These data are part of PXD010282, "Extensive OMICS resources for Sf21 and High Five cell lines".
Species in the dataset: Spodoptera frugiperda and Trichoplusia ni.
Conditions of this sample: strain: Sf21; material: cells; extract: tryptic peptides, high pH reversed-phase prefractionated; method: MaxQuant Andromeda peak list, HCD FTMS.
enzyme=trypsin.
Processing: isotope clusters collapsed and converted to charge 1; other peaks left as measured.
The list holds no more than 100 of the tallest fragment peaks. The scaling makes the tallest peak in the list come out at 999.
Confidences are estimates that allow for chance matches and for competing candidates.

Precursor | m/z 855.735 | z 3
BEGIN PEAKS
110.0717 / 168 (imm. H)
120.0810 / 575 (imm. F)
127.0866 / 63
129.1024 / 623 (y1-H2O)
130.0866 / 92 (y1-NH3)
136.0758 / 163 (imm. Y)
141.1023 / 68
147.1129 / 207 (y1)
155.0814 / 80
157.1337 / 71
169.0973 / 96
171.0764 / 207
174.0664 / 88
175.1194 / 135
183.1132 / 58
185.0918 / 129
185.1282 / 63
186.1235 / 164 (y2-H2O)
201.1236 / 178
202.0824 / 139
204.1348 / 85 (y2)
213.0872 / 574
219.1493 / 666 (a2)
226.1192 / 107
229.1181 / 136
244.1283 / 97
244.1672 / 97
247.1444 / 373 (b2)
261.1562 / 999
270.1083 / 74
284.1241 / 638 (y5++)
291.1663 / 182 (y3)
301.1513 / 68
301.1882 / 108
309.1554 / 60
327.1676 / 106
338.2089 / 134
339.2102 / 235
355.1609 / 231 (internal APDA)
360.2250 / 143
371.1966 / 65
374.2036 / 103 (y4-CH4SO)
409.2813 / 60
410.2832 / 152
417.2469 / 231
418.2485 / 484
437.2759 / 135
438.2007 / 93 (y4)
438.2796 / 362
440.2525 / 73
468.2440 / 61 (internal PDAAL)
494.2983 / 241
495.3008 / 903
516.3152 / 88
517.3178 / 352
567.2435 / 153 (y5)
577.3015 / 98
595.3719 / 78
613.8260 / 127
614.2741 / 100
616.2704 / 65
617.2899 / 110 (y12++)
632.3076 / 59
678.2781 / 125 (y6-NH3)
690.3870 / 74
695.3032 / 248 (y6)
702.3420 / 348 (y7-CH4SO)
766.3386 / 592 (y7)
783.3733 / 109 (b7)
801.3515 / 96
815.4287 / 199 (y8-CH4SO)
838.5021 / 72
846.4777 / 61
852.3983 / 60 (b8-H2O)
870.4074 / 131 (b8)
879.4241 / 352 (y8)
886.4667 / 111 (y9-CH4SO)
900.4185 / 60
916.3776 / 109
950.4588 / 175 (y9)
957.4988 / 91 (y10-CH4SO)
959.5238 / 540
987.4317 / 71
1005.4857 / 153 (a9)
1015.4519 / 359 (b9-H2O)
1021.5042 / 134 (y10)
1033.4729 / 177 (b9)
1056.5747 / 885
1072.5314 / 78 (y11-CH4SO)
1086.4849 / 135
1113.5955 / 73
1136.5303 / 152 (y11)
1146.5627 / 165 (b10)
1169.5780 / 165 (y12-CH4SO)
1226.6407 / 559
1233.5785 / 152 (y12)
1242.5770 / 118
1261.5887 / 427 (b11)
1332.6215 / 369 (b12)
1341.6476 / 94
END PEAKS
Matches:
1) FVVDGQHSYIDAPDAALAQEM(ox)SGK	high
PTMs: oxidation on M21
Intensity explained: 47%
Cleavages seen: 18 of 23
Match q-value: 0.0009
Measured neutral mass: 2564.183 Da